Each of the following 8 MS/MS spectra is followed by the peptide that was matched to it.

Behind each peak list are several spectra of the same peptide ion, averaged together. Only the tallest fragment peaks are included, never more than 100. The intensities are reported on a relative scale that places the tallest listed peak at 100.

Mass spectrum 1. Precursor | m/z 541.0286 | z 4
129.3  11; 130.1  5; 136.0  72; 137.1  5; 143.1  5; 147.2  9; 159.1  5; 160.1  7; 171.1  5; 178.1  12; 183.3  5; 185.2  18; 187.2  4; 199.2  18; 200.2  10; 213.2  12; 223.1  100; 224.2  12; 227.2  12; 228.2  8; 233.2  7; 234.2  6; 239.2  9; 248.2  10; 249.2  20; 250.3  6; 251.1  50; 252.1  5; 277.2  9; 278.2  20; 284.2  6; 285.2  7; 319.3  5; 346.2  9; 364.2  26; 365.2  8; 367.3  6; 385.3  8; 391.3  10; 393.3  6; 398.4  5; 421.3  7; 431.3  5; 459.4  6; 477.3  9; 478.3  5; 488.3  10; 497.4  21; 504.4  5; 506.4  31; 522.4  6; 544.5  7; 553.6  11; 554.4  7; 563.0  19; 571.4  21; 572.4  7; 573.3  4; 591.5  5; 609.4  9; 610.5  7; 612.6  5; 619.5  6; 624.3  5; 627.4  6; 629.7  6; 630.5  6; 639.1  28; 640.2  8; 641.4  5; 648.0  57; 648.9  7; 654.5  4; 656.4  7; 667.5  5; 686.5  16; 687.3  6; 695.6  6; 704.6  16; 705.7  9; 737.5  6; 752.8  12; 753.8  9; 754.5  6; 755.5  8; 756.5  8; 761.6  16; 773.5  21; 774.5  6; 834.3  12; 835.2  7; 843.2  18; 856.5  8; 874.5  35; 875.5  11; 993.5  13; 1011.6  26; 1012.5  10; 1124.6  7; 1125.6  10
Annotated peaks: y1 = 147.2 | y2 = 248.2 | y3 = 385.3 | y5 = 571.4 | y7 = 773.5 | y8 = 874.5 | y9 = 1011.6 | y9 2+ = 506.4 | y10 = 1124.6 | y10 2+ = 563.0 | y11 2+ = 619.5 | y12 2+ = 648.0 | y13 2+ = 704.6 | y14 2+ = 761.6 | y15 2+ = 843.2 | b2 = 251.1 | b3 = 364.2 | b4 = 477.3 | b6 = 754.5 | y3-H2O = 367.3 | y8-H2O = 856.5 | y9-H2O = 993.5 | b2-H2O = 233.2 | b3-H2O = 346.2 | b4-H2O = 459.4 | a2 = 223.1 | y9-H2O 2+ or y4-NH3 = 497.4 | y12-H2O 2+ or b17 3+ = 639.1 | immonium Y = 136.0 | b3 13C = 365.2 | y5 13C = 572.4 | y7 13C = 774.5 | y8 13C = 875.5 | y9 13C = 1012.5
Call: SYILYNIGLIHTSN[+0.9840]GEHTK (99%)
Mods: deamidation on N14 | Chemical formula: C97H149N25O31 | Intensity explained: 57% | Bond coverage: 15 of 18 | Protein's organism: Zea mays

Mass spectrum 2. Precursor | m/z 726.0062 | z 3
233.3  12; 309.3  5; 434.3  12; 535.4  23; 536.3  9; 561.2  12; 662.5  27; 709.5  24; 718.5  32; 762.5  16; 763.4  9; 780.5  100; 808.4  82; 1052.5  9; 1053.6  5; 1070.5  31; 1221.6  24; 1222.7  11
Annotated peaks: y4 = 434.3 | y5 = 535.4 | y8 = 808.4 | y10 = 1070.5 | b4 2+ = 233.3 | b6 = 709.5 | b7 = 780.5 | b12 = 1221.6 | y10-H2O = 1052.5 | b7-H2O = 762.5 | y5 13C = 536.3 | b7-H2O 13C = 763.4 | y10-H2O 13C = 1053.6 | b12 13C = 1222.7
Call: TLLHDEAPASADFGSETAESK (90%)
Mods: none | Chemical formula: C92H142N24O37 | Intensity explained: 83% | Bond coverage: 8 of 20

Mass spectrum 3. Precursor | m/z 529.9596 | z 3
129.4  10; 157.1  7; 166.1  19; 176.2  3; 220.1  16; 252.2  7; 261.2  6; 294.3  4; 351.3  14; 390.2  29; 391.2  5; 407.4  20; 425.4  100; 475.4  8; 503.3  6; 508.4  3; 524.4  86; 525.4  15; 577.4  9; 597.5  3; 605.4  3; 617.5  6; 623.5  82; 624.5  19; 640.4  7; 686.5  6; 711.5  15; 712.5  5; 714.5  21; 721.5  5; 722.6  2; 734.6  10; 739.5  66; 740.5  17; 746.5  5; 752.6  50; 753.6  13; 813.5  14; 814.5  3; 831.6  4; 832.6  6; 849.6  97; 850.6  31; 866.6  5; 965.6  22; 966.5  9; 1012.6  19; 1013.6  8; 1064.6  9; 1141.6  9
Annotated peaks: y3 = 425.4 | y4 = 524.4 | y5 = 623.5 | y6 = 752.6 | y7 = 849.6 | y8 = 1012.6 | y9 = 1141.6 | b6 = 739.5 | b8 = 965.6 | b9 = 1064.6 | y2-H2O = 294.3 | y3-H2O = 407.4 | y5-H2O = 605.4 | y7-H2O = 831.6 | y7-NH3 = 832.6 | b6-H2O = 721.5 | a6 = 711.5 | y4 13C = 525.4 | y5 13C = 624.5 | b6-H2O 13C = 722.6 | b6 13C = 740.5 | y6 13C = 753.6 | y7 13C = 850.6 | b8 13C = 966.5 | y8 13C = 1013.6
Call: VHLPEYPEVVIHR (99%)
Mods: none | Chemical formula: C74H114N20O19 | Intensity explained: 76% | Bond coverage: 7 of 12

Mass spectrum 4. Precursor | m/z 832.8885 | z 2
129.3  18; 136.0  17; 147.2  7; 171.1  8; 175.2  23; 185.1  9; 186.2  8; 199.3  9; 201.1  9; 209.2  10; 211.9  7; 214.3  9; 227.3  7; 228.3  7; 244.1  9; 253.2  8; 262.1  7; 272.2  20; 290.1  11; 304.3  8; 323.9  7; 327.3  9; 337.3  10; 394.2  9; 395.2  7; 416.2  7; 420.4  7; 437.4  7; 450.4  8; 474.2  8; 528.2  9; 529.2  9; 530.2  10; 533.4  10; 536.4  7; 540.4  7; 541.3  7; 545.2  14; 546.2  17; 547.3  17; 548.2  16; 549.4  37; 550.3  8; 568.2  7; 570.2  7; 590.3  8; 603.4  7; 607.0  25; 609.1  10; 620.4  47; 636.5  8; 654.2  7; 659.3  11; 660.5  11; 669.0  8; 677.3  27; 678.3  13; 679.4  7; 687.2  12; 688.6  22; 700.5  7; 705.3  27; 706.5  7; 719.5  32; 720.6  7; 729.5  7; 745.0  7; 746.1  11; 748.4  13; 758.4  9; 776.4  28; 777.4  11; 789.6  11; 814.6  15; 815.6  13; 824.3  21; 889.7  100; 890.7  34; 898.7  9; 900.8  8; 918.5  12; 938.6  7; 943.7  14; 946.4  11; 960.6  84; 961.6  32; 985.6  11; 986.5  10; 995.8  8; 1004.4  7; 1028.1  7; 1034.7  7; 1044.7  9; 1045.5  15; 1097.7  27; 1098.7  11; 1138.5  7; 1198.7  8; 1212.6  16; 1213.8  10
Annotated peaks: y3 = 420.4 | y4 = 533.4 | y5 = 620.4 | y6 = 719.5 | y8 = 889.7 | y9 = 960.6 | y10 = 1097.7 | y10 2+ = 549.4 | y11 = 1212.6 | y11 2+ = 607.0 | y12 2+ = 688.6 | y14 2+ = 789.6 | b3 = 290.1 | b5 = 568.2 | b6 = 705.3 | b7 = 776.4 | b9 = 946.4 | b10 = 1045.5 | y5-NH3 = 603.4 | b7-H2O = 758.4 | a2 = 147.2 | a3 = 262.1 | a6 = 677.3 | y1 or b2 = 175.2 | b3-H2O or y2-NH3 = 272.2 | y13 2+ or b14 2+ = 746.1 | immonium Y = 136.0 | b6 13C = 706.5 | y6 13C = 720.6 | b7 13C = 777.4 | y8 13C = 890.7 | y9 13C = 961.6 | y10 13C = 1098.7
Call: SSDYDHAGLVSLMNR (99%)
Mods: none | Chemical formula: C69H109N21O25S | Intensity explained: 54% | Bond coverage: 10 of 14

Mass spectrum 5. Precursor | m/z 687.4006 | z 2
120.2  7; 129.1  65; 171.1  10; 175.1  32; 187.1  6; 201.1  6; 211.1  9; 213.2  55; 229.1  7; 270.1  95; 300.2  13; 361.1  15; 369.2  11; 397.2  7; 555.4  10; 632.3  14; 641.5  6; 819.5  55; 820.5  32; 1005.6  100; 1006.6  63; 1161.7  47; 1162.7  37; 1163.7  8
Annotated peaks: y1 = 175.1 | y7 = 819.5 | y8 = 1005.6 | y10 = 1161.7 | b2 = 213.2 | b3 = 270.1 | b4 = 369.2 | b5 = 555.4 | immonium F = 120.2 | y7 13C = 820.5 | y8 13C = 1006.6 | y10 13C = 1162.7
Call: VLGVWTSPFVIR (90%)
Mods: none | Chemical formula: C67H104N16O15 | Intensity explained: 77% | Bond coverage: 5 of 11

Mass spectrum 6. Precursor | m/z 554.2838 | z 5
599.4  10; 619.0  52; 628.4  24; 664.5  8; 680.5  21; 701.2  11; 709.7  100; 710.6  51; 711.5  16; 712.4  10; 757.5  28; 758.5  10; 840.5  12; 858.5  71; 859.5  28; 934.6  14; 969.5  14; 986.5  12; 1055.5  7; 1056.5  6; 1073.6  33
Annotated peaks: y5 = 628.4 | y6 = 757.5 | y7 = 858.5 | y8 = 986.5 | y9 = 1073.6 | y10 2+ = 619.0 | b8 = 934.6 | b12 2+ = 709.7 | y7-H2O = 840.5 | y8-NH3 = 969.5 | y9-H2O = 1055.5 | b12-H2O 2+ = 701.2 | a6 = 680.5 | y6 13C = 758.5 | y7 13C = 859.5
Call: RLTSLHPEIEELLYSQTENTEHK (90%)
Mods: none | Chemical formula: C120H191N33O42 | Intensity explained: 81% | Bond coverage: 8 of 22 | Protein's organism: Zea mays

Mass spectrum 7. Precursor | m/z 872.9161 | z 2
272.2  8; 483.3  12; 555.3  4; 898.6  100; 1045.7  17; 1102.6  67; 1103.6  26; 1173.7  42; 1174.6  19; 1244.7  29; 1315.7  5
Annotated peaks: y2 = 272.2 | y9 = 898.6 | y10 = 1045.7 | y11 = 1102.6 | y12 = 1173.7 | y13 = 1244.7 | y14 = 1315.7 | b6-H2O = 483.3 | b7-NH3 = 555.3 | y11 13C = 1103.6 | y12 13C = 1174.6
Call: SIDGGAAAGFPEGSANAPR (90%)
Mods: none | Chemical formula: C73H113N23O27 | Intensity explained: 100% | Bond coverage: 7 of 18

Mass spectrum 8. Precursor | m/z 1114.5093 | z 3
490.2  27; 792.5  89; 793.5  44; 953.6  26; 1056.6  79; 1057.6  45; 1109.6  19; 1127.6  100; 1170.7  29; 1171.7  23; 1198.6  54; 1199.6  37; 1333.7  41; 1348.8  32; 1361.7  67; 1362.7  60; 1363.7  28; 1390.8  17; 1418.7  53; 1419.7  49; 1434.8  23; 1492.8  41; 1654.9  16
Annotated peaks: y8 = 792.5 | y10 = 1056.6 | y11 = 1127.6 | y14 = 1434.8 | y16 = 1654.9 | b12 = 1198.6 | b13 = 1361.7 | b14 = 1418.7 | a12 = 1170.7 | a13 = 1333.7 | a14 = 1390.8 | b9 or y19-H2O 2+ = 953.6 | b11-H2O or y11-H2O = 1109.6 | y8 13C = 793.5 | y10 13C = 1057.6 | b12 13C = 1199.6 | b13 13C = 1362.7 | b14 13C = 1419.7
Call: SFGARPSSYSSAYGPGDYGSGYATYGGALVGYR (90%)
Mods: none | Chemical formula: C150H209N39O49 | Intensity explained: 85% | Bond coverage: 8 of 32

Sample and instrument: The biological material was derived from Zea mays. Fragmentation technique: HCD. MS2 resolution: low (0.5 m/z tolerance).